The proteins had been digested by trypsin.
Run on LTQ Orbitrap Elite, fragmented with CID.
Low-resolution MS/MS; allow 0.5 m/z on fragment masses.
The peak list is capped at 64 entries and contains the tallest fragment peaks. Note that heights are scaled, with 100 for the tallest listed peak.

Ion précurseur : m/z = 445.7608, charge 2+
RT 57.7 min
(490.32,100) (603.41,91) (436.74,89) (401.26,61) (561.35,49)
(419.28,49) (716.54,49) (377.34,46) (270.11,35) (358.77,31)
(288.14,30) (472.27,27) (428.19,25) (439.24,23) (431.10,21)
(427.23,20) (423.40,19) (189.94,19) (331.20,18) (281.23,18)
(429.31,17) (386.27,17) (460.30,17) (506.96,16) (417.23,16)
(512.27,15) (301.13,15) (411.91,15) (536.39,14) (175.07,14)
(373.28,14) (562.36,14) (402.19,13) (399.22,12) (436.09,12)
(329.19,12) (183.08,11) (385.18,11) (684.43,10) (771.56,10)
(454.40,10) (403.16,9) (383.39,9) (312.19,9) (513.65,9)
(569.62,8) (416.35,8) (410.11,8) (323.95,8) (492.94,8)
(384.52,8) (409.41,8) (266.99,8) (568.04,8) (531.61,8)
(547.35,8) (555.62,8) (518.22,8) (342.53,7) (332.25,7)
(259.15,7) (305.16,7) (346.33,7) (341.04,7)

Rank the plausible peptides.
- SSLLAMLR | confident

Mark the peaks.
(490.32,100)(y4) (603.41,91)(y5) (436.74,89)(p-H2O++) (401.26,61)(b4 or y3-H2O) (561.35,49)(unassigned)
(419.28,49)(y3) (716.54,49)(y6) (377.34,46)(unassigned) (270.11,35)(b3-H2O or y2-H2O) (358.77,31)(y6++)
(288.14,30)(y2 or b3) (472.27,27)(b5) (428.19,25)(unassigned) (439.24,23)(unassigned) (431.10,21)(unassigned)
(427.23,20)(unassigned) (423.40,19)(unassigned) (189.94,19)(unassigned) (331.20,18)(unassigned) (281.23,18)(unassigned)
(429.31,17)(unassigned) (386.27,17)(unassigned) (460.30,17)(unassigned) (506.96,16)(unassigned) (417.23,16)(unassigned)
(512.27,15)(unassigned) (301.13,15)(unassigned) (411.91,15)(unassigned) (536.39,14)(unassigned) (175.07,14)(b2 or y1)
(373.28,14)(a4) (562.36,14)(unassigned) (402.19,13)(unassigned) (399.22,12)(unassigned) (436.09,12)(unassigned)
(329.19,12)(unassigned) (183.08,11)(unassigned) (385.18,11)(unassigned) (684.43,10)(unassigned) (771.56,10)(unassigned)
(454.40,10)(unassigned) (403.16,9)(unassigned) (383.39,9)(unassigned) (312.19,9)(unassigned) (513.65,9)(unassigned)
(569.62,8)(unassigned) (416.35,8)(unassigned) (410.11,8)(unassigned) (323.95,8)(unassigned) (492.94,8)(unassigned)
(384.52,8)(unassigned) (409.41,8)(unassigned) (266.99,8)(unassigned) (568.04,8)(unassigned) (531.61,8)(unassigned)
(547.35,8)(unassigned) (555.62,8)(unassigned) (518.22,8)(unassigned) (342.53,7)(unassigned) (332.25,7)(unassigned)
(259.15,7)(unassigned) (305.16,7)(unassigned) (346.33,7)(unassigned) (341.04,7)(unassigned)

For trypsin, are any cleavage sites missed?
Count: 0.

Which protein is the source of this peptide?
Pyruvate dehydrogenase (Acetyl-transferring) E1 component subunit alpha (BAE27_02745, A0A1E7YQ63), residues 4 to 11.

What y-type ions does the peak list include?
y3, y4, y5 and y6.

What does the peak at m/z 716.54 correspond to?
Assignment for m/z 716.54: y6, i.e. the last 6 residues (LLAMLR), charge 1+.